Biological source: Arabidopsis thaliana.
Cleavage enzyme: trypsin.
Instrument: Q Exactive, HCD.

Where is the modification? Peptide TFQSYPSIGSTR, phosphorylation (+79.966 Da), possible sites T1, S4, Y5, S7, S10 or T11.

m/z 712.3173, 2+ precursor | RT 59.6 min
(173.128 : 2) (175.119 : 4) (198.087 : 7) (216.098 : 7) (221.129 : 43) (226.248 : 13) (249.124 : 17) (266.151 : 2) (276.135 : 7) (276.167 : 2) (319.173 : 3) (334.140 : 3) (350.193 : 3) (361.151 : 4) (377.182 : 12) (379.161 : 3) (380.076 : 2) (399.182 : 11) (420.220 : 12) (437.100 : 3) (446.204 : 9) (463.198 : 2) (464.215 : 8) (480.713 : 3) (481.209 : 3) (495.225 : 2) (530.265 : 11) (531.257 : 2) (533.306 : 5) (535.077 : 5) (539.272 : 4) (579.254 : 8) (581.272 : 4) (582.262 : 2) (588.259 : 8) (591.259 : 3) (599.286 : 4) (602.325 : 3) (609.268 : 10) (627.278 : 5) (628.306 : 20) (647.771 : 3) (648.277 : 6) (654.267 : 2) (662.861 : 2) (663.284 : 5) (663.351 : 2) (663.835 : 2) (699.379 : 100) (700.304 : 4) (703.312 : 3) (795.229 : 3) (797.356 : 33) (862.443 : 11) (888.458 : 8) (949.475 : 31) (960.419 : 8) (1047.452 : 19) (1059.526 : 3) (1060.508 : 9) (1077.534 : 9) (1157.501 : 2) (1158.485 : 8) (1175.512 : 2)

Position of the modification: S7. Written out: TFQSYPS[Phospho]IGSTR. A modification at S7 accounts for y7(2+) at 399.182, b5 at 627.278 and y7 at 797.356, whereas one at Y5 does not. The modification must be on S7, not on S4, to fit y7(2+) at 399.182, y7 at 797.356 and y8 at 960.419. With the modification on S7 there is a fit to y4 at 420.220 and y5 at 533.306; with it on S10 there is not.

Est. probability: 0.99
Peak identities: 175.119 (y1); 276.167 (y2); 420.220 (y4); 533.306 (y5); 700.304 (y6); 797.356 (y7); 399.182 (y7(2+)); 960.419 (y8); 480.713 (y8(2+)); 1047.452 (y9); 1175.512 (y10); 588.259 (y10(2+)); 249.124 (b2); 377.182 (b3); 464.215 (b4); 627.278 (b5); 602.325 (y6-98); 699.379 (y7-98); 350.193 (y7-98(2+)); 862.443 (y8-98); 949.475 (y9-98); 1077.534 (y10-98); 1157.501 (y10-18); 1158.485 (y10-17); 539.272 (y10-98(2+)); 579.254 (y10-18(2+)); 446.204 (b4-18); 609.268 (b5-18); 221.129 (a2); 599.286 (a5); 703.312 (precursor-18(2+)); 198.087 (int(QS-18)); 216.098 (int(QS)); 276.135 (int(FQ)); 361.151 (int(QSY-18)); 379.161 (int(QSY))